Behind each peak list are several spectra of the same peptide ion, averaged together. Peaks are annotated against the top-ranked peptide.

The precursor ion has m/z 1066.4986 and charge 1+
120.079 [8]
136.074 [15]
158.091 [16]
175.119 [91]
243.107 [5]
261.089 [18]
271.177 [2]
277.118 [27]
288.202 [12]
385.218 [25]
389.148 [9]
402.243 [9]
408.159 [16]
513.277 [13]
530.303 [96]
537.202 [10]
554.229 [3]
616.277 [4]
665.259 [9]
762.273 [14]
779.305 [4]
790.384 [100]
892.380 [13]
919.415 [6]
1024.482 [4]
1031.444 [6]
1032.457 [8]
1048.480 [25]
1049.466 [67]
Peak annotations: 120.079 = immonium F, 175.119 = y1, 243.107 = internal QN, 261.089 = internal EM, 277.118 = b2, 288.202 = y2, 389.148 = internal MEQ, 402.243 = y3, 408.159 = b3, 513.277 = y4-NH3, 530.303 = y4, 537.202 = b4, 665.259 = b5, 762.273 = b6-NH3, 779.305 = b6, 790.384 = y6, 892.380 = b7, 1048.480 = p-H2O, 1049.466 = p-NH3
ID: FEMEQNLR
Posterior probability: 99%
Could also be: -
Monoisotopic mass: 1065.4913 Da
Protein: Keratin, type I cytoskeletal 9 (KRT9, P35527)
Location: 243-250
Protein's organism: Homo sapiens
Order not shown by the fragments: F1-E2

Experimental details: The specimen is from Homo sapiens. For these spectra the fragmentation method was HCD.